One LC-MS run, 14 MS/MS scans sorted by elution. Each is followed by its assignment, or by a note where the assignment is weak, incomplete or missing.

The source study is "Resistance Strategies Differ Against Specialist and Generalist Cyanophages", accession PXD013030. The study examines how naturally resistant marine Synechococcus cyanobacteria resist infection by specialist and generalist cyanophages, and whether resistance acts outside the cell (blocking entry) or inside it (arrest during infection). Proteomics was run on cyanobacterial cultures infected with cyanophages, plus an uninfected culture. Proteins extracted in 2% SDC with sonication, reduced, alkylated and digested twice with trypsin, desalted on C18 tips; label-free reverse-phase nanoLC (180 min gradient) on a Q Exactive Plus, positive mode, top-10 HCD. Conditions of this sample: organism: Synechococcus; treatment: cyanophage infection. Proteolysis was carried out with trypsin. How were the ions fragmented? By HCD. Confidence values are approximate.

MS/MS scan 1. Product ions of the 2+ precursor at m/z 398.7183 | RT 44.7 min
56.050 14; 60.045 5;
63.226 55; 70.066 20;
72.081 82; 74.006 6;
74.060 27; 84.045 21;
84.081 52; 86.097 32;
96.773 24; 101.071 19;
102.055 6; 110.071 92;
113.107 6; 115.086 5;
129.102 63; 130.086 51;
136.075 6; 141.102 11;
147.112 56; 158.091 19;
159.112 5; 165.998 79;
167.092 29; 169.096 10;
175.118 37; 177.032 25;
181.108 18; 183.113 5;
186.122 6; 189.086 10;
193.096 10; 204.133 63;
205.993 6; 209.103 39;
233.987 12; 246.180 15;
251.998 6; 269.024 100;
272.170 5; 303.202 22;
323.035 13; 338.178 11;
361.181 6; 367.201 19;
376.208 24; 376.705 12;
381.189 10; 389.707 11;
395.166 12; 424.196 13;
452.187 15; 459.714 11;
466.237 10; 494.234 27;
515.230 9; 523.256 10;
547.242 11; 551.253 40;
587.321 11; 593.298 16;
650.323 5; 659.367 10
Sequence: HAD[+57.0215]AVVK, uncertain, 60%
Matched peaks:
- 72.081: imm(V)
- 84.081: imm(K-NH3)
- 110.071: imm(H)
- 129.102: y1-H2O
- 130.086: y1-NH3
- 147.112: y1
- 181.108: a2
- 209.103: b2
- 246.180: y2
- 452.187: b4
- 523.256: a5
- 551.253: b5
- 650.323: b6
- 659.367: y6

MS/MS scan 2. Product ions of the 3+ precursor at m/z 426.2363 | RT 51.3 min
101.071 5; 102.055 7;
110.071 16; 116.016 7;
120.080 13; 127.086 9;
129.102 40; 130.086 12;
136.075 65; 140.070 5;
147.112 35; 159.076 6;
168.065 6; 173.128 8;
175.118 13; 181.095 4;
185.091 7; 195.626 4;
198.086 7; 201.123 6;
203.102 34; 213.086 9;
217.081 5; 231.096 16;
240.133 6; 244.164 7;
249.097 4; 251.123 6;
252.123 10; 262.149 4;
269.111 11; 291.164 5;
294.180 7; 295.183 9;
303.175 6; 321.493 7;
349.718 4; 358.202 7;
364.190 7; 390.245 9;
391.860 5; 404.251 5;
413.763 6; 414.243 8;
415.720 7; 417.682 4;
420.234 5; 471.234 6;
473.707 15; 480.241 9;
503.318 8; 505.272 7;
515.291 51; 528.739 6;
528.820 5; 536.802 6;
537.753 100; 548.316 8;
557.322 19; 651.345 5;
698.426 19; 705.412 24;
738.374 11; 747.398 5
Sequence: YGTEKPLK[+57.0215]GAR, favoured, 65%
Matched peaks:
- 102.055: imm(E)
- 136.075: imm(Y)
- 175.118: y1
- 303.175: y3
- 349.718: y6 2+
- 413.763: y7 2+
- 420.234: precursor-H2O 3+
- 528.820: y9 2+
- 548.316: y10-H2O 2+
- 557.322: y10 2+
- 698.426: y6

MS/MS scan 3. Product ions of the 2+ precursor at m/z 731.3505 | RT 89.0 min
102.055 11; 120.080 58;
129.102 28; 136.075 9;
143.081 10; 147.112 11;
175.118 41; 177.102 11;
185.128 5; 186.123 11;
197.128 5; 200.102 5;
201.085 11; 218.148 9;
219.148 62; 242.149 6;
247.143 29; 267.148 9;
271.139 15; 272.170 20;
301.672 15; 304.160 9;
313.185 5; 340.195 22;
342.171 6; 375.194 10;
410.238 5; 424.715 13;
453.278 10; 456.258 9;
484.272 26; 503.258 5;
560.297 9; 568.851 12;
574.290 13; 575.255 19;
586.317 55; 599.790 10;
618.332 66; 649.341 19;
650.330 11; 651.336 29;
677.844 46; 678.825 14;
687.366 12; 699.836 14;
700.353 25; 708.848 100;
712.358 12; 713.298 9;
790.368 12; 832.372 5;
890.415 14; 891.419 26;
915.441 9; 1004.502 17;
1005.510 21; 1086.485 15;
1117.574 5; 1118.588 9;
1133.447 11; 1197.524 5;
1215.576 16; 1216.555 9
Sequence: FVEGNSQNPGK[+57.0215]ID, outside chance, 35%
Matched peaks:
- 102.055: imm(E)
- 120.080: imm(F)
- 219.148: a2
- 247.143: b2
- 340.195: int PGK[+57.0215]
- 342.171: y6-NH3 2+
- 453.278: int PGK[+57.0215]I
- 586.317: y5
- 599.790: b11-NH3 2+
- 700.353: y6
- 915.441: y8
- 1215.576: b11

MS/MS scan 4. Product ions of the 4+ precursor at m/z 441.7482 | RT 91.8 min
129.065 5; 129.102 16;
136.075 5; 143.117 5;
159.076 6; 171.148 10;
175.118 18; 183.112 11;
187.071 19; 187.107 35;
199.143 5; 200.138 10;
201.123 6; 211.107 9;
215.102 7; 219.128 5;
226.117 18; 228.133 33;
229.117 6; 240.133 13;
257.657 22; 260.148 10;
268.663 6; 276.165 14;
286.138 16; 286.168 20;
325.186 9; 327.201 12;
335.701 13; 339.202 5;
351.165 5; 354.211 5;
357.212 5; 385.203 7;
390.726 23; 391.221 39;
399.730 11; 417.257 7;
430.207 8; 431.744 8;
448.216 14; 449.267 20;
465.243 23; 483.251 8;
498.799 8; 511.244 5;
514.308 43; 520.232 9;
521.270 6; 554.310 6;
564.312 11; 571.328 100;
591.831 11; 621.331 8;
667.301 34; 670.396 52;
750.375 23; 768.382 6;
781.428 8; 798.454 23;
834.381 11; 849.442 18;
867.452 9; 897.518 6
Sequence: EKPQVGEVVQVGPGK[+57.0215]R, favoured, 75%
Matched peaks:
- 159.076: int GE-CO
- 171.148: int VV-CO
- 175.118: y1
- 187.071: int GE
- 199.143: int VV
- 200.138: int QV-CO
- 201.123: int EV-CO
- 211.107: int EV-H2O
- 226.117: int PQ
- 228.133: int QV
- 229.117: int EV
- 240.133: b2-H2O
- 257.657: y4 2+
- 286.138: int VGE
- 286.168: y5 2+
- 325.186: int PQV
- 327.201: a3
- 335.701: y6 2+
- 354.211: int KPQ
- 385.203: int VGEV
- 391.221: y7-NH3 2+
- 399.730: y7 2+
- 417.257: y3
- 449.267: y8 2+
- 465.243: b4-H2O
- 483.251: b4
- 498.799: y9 2+
- 514.308: y4
- 564.312: b5-H2O
- 571.328: y5
- 591.831: y11 2+
- 621.331: b6-H2O
- 670.396: y6
- 750.375: b7-H2O
- 768.382: b7
- 781.428: y7-NH3
- 798.454: y7
- 849.442: b8-H2O
- 867.452: b8
- 897.518: y8

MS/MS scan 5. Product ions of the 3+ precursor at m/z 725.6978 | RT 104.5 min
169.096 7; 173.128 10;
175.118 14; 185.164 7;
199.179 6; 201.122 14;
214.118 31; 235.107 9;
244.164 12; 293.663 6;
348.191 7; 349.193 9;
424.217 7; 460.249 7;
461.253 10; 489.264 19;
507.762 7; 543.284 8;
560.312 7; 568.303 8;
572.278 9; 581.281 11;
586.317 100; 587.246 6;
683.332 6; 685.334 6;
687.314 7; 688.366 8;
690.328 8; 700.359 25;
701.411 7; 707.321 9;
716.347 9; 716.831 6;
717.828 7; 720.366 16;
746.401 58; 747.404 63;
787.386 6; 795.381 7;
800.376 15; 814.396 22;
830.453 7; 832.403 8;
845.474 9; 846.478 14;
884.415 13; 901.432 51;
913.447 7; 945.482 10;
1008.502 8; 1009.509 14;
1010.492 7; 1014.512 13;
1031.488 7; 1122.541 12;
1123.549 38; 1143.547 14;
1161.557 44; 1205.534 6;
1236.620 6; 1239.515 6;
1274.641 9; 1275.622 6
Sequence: ISTTK[+57.0215]IEDSEISNNPPGSTK, favoured, 65%
Matched peaks:
- 173.128: a2
- 201.122: b2
- 293.663: y6 2+
- 489.264: y5
- 507.762: y10 2+
- 568.303: y6-H2O
- 572.278: y11 2+
- 581.281: b10 2+
- 586.317: y6
- 683.332: y7-NH3
- 700.359: y7
- 701.411: b6
- 795.381: b14 2+
- 814.396: y8
- 830.453: b7
- 884.415: y9-NH3
- 901.432: y9
- 945.482: b8
- 1014.512: y10
- 1031.488: y19 2+
- 1143.547: y11
- 1161.557: b10
- 1274.641: b11

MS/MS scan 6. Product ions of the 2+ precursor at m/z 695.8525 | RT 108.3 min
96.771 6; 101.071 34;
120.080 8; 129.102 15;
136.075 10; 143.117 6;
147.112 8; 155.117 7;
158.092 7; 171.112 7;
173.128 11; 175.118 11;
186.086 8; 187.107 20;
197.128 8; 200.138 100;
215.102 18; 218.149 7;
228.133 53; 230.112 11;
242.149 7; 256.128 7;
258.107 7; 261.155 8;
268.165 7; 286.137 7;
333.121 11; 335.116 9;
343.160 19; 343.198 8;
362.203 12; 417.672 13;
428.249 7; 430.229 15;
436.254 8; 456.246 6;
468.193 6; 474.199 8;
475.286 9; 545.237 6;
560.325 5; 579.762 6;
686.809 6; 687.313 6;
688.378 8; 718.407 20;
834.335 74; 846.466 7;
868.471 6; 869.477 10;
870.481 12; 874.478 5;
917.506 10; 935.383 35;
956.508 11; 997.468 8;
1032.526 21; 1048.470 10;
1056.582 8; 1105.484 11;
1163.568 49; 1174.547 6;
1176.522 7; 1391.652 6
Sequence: [+57.0215]-AVMDAQGSVLTNK, favoured, 65%
Matched peaks:
- 101.071: a1
- 129.102: y1-H2O
- 147.112: y1
- 200.138: a2
- 228.133: b2
- 261.155: y2
- 362.203: y3
- 428.249: int VLTN
- 474.199: b4
- 475.286: y4
- 545.237: b5
- 718.407: y7
- 846.466: y8
- 917.506: y9
- 1032.526: y10
- 1163.568: y11

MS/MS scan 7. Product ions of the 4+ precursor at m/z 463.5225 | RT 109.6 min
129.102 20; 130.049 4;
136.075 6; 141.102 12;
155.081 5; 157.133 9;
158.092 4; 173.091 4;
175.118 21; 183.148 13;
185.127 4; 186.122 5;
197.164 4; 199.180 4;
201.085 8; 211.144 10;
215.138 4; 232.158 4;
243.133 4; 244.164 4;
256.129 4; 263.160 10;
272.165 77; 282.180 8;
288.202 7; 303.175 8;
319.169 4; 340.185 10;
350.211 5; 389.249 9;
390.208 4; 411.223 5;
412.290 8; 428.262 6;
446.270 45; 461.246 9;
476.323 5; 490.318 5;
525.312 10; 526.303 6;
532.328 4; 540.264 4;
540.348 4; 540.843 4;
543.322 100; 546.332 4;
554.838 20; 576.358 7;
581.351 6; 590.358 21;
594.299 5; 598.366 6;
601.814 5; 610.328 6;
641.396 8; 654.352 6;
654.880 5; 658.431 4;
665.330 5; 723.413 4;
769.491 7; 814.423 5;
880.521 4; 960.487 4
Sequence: [+57.0215]-KLIGATKPLEAEPGTIR, uncertain, 55%; alternatively K[+57.0215]LIGATKPLEAEPGTIR, outside chance, 15%
Matched peaks (top candidate):
- 141.102: b2-H2O 2+
- 155.081: int PG
- 158.092: y1-NH3
- 173.091: int AT
- 175.118: y1
- 183.148: int PL-CO
- 186.122: b1
- 201.085: int EA
- 211.144: int PL
- 215.138: int TI
- 243.133: int LE
- 256.129: int PGT
- 263.160: y5-H2O 2+
- 272.165: y5 2+
- 282.180: b2-NH3
- 288.202: y2
- 340.185: int PLE
- 389.249: y3
- 411.223: int PLEA
- 412.290: b3
- 428.262: y4-H2O
- 446.270: y4
- 490.318: b9 2+
- 525.312: y5-H2O
- 540.264: int PLEAE
- 540.348: b5
- 543.322: y5
- 554.838: b10 2+
- 581.351: b11-H2O 2+
- 590.358: b11 2+
- 641.396: b6
- 654.352: y6-H2O
- 654.880: b12 2+
- 769.491: b7

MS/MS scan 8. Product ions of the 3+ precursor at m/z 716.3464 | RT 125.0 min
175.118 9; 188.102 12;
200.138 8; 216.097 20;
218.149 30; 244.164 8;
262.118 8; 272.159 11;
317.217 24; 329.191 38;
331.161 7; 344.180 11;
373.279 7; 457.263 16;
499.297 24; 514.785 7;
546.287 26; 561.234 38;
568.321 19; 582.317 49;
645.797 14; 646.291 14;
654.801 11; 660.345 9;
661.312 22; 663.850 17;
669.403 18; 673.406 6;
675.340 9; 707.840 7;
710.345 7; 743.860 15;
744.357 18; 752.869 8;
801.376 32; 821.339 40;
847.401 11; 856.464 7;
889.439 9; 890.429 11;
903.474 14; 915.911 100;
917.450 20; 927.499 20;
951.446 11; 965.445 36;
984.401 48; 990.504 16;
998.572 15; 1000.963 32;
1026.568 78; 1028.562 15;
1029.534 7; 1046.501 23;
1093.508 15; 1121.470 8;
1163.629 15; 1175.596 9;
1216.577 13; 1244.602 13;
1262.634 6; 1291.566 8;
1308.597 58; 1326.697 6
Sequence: GGFIERPVAVHYC[+57.0215]N[+0.9840]GGDVAK, secure, 99%
Molecular formula: C94H143N27O29S | Mass error: -4.3 ppm | Intensity explained: 59% | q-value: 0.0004
Matched peaks:
- 200.138: y2-H2O
- 218.149: y2
- 262.118: b3
- 317.217: y3
- 331.161: y7 2+
- 546.287: y6
- 561.234: y10 2+
- 582.317: b11 2+
- 646.291: y12 2+
- 660.345: b6
- 661.312: y7
- 663.850: b12 2+
- 710.345: precursor-H2O 3+
- 743.860: b13 2+
- 744.357: b13 2+ M+1
- 801.376: b14 2+
- 821.339: y8
- 856.464: b8
- 915.911: b17 2+
- 927.499: b9
- 965.445: b18 2+
- 984.401: y9
- 998.572: a10
- 1000.963: b19 2+
- 1026.568: b10
- 1121.470: y10
- 1163.629: b11
- 1291.566: y12
- 1326.697: b12

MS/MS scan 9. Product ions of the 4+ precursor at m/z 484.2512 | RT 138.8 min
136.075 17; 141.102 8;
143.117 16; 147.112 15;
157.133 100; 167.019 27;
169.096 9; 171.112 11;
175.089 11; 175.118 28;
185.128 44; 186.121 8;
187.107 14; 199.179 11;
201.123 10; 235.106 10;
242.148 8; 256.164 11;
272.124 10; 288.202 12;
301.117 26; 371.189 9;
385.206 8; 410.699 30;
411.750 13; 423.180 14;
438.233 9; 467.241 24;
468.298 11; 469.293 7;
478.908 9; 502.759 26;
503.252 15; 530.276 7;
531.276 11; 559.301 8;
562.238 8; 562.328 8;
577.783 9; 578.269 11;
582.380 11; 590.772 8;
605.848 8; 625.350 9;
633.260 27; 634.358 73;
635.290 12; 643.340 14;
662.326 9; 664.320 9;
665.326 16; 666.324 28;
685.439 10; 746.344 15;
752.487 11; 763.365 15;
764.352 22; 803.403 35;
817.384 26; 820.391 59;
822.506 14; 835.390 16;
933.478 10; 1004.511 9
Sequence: TK[+57.0215]C[+57.0215]DALAIAIGTSHGAYK, outside chance, 30%; alternatively [+57.0215]-TKC[+57.0215]DALAIAIGTSHGAYK, outside chance, 30%; alternatively TKC[+57.0215]D[+57.0215]ALAIAIGTSHGAYK, outside chance, 5%
Matched peaks (top candidate):
- 136.075: imm(Y)
- 147.112: y1
- 242.148: int AIG
- 256.164: int ALA
- 371.189: int DALA
- 410.699: y8 2+
- 438.233: y4
- 467.241: y9 2+
- 502.759: y10 2+
- 559.301: y11 2+
- 633.260: b5
- 662.326: y6
- 746.344: b6
- 763.365: y7
- 817.384: b7
- 820.391: y8
- 933.478: y9
- 1004.511: y10

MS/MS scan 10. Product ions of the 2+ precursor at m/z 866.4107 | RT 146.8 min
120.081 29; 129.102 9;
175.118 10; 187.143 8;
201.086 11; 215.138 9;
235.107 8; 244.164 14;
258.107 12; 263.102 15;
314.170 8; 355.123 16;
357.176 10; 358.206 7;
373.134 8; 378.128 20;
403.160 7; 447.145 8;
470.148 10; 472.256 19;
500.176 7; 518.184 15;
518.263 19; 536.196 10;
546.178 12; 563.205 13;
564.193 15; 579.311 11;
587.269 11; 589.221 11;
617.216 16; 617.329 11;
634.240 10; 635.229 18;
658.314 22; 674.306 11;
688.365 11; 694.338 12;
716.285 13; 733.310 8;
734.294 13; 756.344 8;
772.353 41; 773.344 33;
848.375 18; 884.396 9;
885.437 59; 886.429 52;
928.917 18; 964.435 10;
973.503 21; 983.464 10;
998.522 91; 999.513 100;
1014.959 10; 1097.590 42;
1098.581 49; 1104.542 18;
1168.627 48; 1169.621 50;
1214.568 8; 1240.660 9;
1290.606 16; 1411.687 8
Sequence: FDDN[+0.9840]AAVIINADNNPK, favoured, 80%
Matched peaks:
- 120.081: imm(F)
- 129.102: y1-H2O
- 235.107: a2
- 244.164: y2
- 258.107: int N[+0.9840]AA
- 263.102: b2
- 357.176: int N[+0.9840]AAV
- 358.206: y3
- 373.134: int DN[+0.9840]AA
- 378.128: b3
- 536.196: a5
- 546.178: b5-H2O
- 564.193: b5
- 587.269: y5
- 617.216: b6-H2O
- 635.229: b6
- 658.314: y6
- 716.285: b7-H2O
- 734.294: b7
- 772.353: y7
- 885.437: y8
- 998.522: y9
- 1097.590: y10
- 1168.627: y11
- 1169.621: y11 M+1

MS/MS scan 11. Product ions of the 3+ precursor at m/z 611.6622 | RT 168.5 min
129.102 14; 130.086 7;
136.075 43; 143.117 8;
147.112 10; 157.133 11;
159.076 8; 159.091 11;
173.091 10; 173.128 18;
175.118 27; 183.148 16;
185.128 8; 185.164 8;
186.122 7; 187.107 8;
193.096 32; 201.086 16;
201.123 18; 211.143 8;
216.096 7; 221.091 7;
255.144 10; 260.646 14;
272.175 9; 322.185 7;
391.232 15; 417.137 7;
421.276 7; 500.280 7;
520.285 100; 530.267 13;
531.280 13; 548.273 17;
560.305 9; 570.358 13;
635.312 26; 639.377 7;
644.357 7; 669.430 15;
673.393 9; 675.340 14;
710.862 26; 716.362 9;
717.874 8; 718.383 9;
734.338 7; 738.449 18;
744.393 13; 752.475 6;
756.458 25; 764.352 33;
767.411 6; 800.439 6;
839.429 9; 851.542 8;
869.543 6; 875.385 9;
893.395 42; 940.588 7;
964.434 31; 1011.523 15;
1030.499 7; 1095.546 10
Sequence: LSK[+57.0215]ALVSLAEEDPTFR, uncertain, 60%; alternatively [+57.0215]-LSKALVSLAEEDPTFR, outside chance, 10%
Matched peaks (top candidate):
- 157.133: int AL-CO
- 173.091: int AE-CO
- 173.128: a2
- 175.118: y1
- 185.128: int AL
- 187.107: int VS
- 201.086: int AE
- 201.123: b2
- 260.646: y4 2+
- 322.185: y2
- 520.285: y4
- 570.358: b5
- 635.312: y5
- 669.430: b6
- 738.449: b7-H2O
- 756.458: b7
- 764.352: y6
- 869.543: b8
- 875.385: y7-H2O
- 893.395: y7
- 964.434: y8

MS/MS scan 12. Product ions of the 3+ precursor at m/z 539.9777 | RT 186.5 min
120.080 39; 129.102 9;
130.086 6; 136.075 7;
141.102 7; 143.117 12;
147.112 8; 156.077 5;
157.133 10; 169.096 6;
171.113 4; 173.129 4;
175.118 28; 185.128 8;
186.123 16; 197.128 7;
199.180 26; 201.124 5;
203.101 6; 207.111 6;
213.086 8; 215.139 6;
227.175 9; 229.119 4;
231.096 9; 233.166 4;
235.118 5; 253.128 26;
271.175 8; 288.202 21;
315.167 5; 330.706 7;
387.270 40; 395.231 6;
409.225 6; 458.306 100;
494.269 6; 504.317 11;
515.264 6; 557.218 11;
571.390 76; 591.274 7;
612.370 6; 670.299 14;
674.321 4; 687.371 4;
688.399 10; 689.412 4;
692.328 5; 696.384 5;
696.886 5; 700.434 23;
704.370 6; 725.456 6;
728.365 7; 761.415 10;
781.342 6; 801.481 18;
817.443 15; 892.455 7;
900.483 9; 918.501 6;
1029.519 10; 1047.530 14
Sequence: LIK[+57.0215]EFETELAVIR, uncertain, 45%; alternatively LIKE[+57.0215]FETELAVIR, outside chance, 10%; alternatively LIKEFE[+57.0215]TELAVIR, outside chance, 5%
Matched peaks (top candidate):
- 120.080: imm(F)
- 143.117: int AV-CO
- 157.133: int LA-CO
- 171.113: int AV
- 175.118: y1
- 185.128: int LA
- 199.180: a2
- 203.101: int ET-CO
- 213.086: int ET-H2O
- 227.175: b2
- 231.096: int ET
- 288.202: y2
- 315.167: int K[+57.0215]E
- 387.270: y3
- 409.225: b6 2+
- 458.306: y4
- 515.264: b8-H2O 2+
- 571.390: y5
- 591.274: int K[+57.0215]EFE
- 687.371: y11-H2O 2+
- 688.399: b5
- 696.384: y11 2+
- 696.886: y11 2+ M+1
- 700.434: y6
- 801.481: y7
- 817.443: b6
- 900.483: b7-H2O
- 1029.519: b8-H2O
- 1047.530: b8

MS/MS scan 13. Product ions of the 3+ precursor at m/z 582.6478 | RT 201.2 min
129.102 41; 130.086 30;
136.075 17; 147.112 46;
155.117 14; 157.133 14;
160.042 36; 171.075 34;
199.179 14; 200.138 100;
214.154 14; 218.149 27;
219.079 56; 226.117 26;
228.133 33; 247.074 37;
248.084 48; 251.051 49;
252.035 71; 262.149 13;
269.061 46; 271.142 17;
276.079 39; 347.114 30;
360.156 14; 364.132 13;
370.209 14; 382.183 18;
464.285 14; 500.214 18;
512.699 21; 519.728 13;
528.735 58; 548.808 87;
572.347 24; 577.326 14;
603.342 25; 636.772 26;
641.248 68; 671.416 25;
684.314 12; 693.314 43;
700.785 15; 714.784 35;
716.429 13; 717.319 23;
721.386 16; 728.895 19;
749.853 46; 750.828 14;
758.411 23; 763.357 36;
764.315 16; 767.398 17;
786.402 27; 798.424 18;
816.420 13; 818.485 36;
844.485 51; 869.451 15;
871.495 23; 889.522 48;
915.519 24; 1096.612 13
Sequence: EQLM[+15.9949]AQIAGAINAVATK with an M+1 precursor, probable, 90%
Molecular formula: C74H129N21O25S | Intensity explained: 14% | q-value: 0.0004
Matched peaks:
- 129.102: y1-H2O
- 130.086: y1-NH3
- 147.112: y1
- 500.214: b4-H2O
- 603.342: y6
- 716.429: y7
- 717.319: b6
- 844.485: y9
- 915.519: y10

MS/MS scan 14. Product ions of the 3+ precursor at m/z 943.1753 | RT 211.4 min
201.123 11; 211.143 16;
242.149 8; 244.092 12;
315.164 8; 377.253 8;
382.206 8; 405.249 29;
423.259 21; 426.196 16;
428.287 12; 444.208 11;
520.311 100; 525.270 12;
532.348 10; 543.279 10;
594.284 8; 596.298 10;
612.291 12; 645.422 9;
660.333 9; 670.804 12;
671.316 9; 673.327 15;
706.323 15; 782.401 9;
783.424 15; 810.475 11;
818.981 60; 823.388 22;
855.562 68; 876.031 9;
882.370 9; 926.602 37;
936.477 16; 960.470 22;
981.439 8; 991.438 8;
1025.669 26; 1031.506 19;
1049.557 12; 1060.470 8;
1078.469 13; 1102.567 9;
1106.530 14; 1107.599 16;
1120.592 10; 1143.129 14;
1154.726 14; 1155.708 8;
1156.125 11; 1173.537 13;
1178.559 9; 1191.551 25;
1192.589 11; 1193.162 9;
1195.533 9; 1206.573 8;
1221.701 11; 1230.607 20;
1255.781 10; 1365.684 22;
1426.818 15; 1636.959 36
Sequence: SLGGEVAGEDYLPLGNTEVAPIISK[+57.0215]IK, favoured, 65%; alternatively SLGGEVAGEDYLPLGNTEVAPIISKIK[+57.0215], outside chance, 5%
Matched peaks (top candidate):
- 201.123: b2
- 211.143: int LP
- 244.092: int GGE
- 315.164: b4
- 382.206: int PLGN
- 426.196: b5-H2O
- 428.287: y7 2+
- 444.208: b5
- 525.270: b6-H2O
- 532.348: y4
- 543.279: b6
- 596.298: b7-H2O
- 645.422: y5
- 810.475: y15-NH3 2+
- 818.981: y15 2+
- 855.562: y7
- 926.602: y8
- 1025.669: y9
- 1060.470: b11-H2O
- 1078.469: b11
- 1107.599: y20 2+
- 1143.129: y21 2+
- 1154.726: y10
- 1173.537: b12-H2O
- 1191.551: b12
- 1255.781: y11
- 1426.818: y13
- 1636.959: y15